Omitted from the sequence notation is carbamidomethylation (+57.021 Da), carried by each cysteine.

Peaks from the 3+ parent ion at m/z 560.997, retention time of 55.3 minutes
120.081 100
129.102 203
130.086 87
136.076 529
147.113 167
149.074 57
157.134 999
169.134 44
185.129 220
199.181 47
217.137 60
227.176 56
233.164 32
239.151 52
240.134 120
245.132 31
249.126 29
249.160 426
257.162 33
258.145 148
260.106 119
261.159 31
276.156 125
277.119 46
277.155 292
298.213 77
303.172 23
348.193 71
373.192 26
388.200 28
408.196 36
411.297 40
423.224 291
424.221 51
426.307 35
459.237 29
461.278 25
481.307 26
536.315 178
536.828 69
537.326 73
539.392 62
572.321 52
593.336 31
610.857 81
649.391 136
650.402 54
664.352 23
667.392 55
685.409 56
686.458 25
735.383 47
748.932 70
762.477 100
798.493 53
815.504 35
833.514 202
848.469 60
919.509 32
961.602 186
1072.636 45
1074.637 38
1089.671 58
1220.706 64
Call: AIYLMQKALLIFEK, very strong, 99%
Modified residues: none
Molecular formula: C81H133N17O19S
Monoisotopic mass: 1679.9684 Da
Backbone bonds with an ion: 11 of 13
Ion assignments:
imm(F)	120.081
y1-18	129.102
y1-17	130.086
imm(Y)	136.076
y1	147.113
a2	157.134
b2	185.129
LL-28 internal	199.181
LM-28 internal	217.137
LL internal	227.176
IF-28 internal	233.164
LM internal	245.132
FE-28 internal	249.126
IY-28 internal	249.160
QK internal	257.162
y2-18	258.145
MQ internal	260.106
IF internal	261.159
y2	276.156
FE internal	277.119
IY internal	277.155
ALL internal	298.213
b3	348.193
LMQ internal	373.192
MQK internal	388.200
YLM internal	408.196
ALLI internal	411.297
y3	423.224
KALL internal	426.307
MQKA internal	459.237
b4	461.278
y8^2+	481.307
y9-17^2+	536.828
y9-17^2+ isotope	537.326
y10^2+	610.857
y5	649.391
y12^2+	748.932
y6	762.477
y7-18	815.504
y7	833.514
b7	848.469
b8	919.509
y8	961.602
y9-17	1072.636
y9	1089.671
y10	1220.706

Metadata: Recorded for this sample: run type: standard. Fragmentation used: HCD. The sample consists of synthetic peptides.